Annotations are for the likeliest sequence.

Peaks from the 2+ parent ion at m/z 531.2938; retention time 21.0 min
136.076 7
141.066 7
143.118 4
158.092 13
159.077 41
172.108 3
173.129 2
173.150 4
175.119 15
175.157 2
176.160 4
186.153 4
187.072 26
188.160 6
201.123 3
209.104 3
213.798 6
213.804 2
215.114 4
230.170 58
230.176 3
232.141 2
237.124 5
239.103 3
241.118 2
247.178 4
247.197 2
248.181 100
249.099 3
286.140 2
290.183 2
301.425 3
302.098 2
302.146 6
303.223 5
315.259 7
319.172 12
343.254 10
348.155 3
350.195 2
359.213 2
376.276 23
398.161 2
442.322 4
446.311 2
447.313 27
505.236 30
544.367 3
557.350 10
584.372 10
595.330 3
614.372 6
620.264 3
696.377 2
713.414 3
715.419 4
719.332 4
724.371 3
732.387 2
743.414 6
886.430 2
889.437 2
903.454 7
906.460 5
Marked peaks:
ion	m/z
y1	175.12
y2	232.14
y3	319.17
y5	505.24
y6	620.26
y7	719.33
b1	343.25
b2	442.32
b3	557.35
b4	614.37
b5	743.41
y1-17	158.09
y2-17	215.11
y3-17	302.15
a1	315.26
a5	715.42
DGE internal	302.10
tag ion	230.17
Best candidate: [+229.1629]-LVDGESGR
Confidence: 99%
Also possible: none found
Elemental formula: C41[13C]4H77N12[15N]O16
Precursor error: +1.4 ppm
Intensity explained: 35%
From protein: Protein Shroom2 (Shroom2, A2ALU4)
Position in protein: 593-600
Protein's organism: Mus musculus
Measured neutral mass: 1060.573 Da
Order not fixed by the main ion series: none

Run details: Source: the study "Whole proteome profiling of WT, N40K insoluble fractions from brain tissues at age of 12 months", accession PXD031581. The sample derives from Mus musculus. Sample details: run type: fraction series; material: hippocampus; time: 12 months of age; extract: RIPA-insoluble fraction (8 M urea, 2% SDS); tmt mix: wild type and N40K transgenic; fraction: 30. The sample was digested using trypsin. MS/MS on Q Exactive HF, fragmentation by HCD.